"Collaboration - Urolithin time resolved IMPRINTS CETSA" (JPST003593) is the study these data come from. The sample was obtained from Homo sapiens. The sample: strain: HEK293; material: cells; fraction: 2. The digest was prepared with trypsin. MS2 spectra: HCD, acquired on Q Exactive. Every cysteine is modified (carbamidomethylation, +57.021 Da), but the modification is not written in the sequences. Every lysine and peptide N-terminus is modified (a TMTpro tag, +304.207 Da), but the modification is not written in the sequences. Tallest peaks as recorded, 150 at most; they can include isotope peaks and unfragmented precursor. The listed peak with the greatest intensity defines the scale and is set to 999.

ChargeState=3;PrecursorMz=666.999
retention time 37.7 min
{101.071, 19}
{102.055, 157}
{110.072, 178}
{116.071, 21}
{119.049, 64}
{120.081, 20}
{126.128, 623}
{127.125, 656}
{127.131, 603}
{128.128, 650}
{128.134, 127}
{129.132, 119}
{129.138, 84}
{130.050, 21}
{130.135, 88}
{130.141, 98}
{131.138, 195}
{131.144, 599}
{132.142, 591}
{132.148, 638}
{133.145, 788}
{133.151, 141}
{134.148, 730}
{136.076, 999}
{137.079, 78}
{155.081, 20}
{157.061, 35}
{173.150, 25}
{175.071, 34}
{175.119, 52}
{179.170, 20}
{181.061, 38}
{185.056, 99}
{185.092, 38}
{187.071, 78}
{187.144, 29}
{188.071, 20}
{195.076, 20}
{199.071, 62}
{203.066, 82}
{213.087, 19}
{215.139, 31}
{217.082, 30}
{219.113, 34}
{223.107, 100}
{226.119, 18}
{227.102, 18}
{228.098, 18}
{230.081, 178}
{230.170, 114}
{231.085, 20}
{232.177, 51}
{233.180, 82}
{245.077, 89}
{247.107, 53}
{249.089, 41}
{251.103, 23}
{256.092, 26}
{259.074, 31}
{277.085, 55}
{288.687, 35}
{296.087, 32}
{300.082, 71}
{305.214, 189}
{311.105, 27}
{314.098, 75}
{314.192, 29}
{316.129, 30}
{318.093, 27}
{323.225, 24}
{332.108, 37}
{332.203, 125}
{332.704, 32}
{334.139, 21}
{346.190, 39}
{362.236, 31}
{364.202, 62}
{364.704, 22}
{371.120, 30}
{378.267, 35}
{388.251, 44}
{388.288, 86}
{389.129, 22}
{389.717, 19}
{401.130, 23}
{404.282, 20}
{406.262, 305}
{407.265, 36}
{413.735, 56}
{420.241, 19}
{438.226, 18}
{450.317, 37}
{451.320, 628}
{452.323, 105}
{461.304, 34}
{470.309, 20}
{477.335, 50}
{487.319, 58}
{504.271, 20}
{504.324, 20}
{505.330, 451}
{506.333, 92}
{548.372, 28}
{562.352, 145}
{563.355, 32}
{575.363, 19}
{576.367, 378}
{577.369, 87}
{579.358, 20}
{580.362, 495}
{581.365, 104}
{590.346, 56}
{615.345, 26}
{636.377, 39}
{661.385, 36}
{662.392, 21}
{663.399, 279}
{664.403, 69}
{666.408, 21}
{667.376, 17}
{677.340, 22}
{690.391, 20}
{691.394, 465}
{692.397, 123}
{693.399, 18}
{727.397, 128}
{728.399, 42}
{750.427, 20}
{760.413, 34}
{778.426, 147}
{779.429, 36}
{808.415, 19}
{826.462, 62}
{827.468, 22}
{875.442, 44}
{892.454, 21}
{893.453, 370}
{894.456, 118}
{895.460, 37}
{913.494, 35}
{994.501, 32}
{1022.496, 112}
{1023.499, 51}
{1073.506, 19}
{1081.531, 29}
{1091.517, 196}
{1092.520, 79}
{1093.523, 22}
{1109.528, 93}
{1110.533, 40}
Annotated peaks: y1 +K = 451.32, y2 +E = 580.36, y3 +M[Oxidation] = 727.40, y3^2 = 364.20, b1 +T = 406.26, b2 +V = 505.33, b3 +A = 576.37, b4 +D = 691.39, b5 +S = 778.43, b6 +D = 893.45, b7 +E = 1022.50, b8 +S = 1109.53, y2-18 = 562.35, y3-64^2 = 332.20, y4-64 = 826.46, y5-64 = 913.49, b2-18 = 487.32, b5-18 = 760.41, b6-18 = 875.44, b8-18 = 1091.52, a1 = 378.27, a2 = 477.34, a3 = 548.37, a4 = 663.40, a5 = 750.43, a7 = 994.50, a8 = 1081.53, internal-DS-28 = 175.07, internal-DS-18 = 185.06, internal-AD = 187.07, internal-ES-18 = 199.07, internal-DS = 203.07, internal-ES = 217.08, internal-SY-28 = 223.11, internal-DE = 245.08, internal-M[Oxidation]E-28 = 249.09, internal-SY = 251.10, internal-M[Oxidation]E-18 = 259.07, internal-M[Oxidation]E = 277.09, internal-DSD-18 = 300.08, internal-YM[Oxidation] = 311.11, internal-SDE-18 = 314.10, internal-DSD = 318.09, internal-SDE = 332.11, internal-ADSD = 389.13, E immonium = 102.06, Y immonium = 136.08, cleaved tag = 305.21, tag reporter = 126.13, tag reporter = 127.13, tag reporter = 127.13, tag reporter = 128.13, tag reporter = 128.13, tag reporter = 129.13, tag reporter = 129.14, tag reporter = 130.14, tag reporter = 130.14, tag reporter = 131.14, tag reporter = 131.14, tag reporter = 132.14, tag reporter = 132.15, tag reporter = 133.15, tag reporter = 133.15, tag reporter = 134.15, Y immonium+i = 137.08, y3-64^2+i = 332.70, y3^2+i = 364.70, b1+i = 407.27, y1+i = 452.32, b2+i = 506.33, y2-18+i = 563.36, b3+i = 577.37, y2+i = 581.37, a4+i = 664.40, b4+i = 692.40, b4+2i = 693.40, y3+i = 728.40, b5+i = 779.43, y4-64+i = 827.47, b6+i = 894.46, b6+2i = 895.46, b7+i = 1023.50, b8-18+i = 1092.52, b8-18+2i = 1093.52, b8+i = 1110.53
Best hit: TVADSDESYM[Oxidation]EK
ID confidence: very strong
Modifications: oxidation on M10
Formula: C72[13C]14H137N15[15N]4O32S
Intensity explained: 87%
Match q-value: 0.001
Protein match: Claspin (CLSPN, Q9HAW4)
Residues: 106-117
Measured neutral mass: 1997.975 Da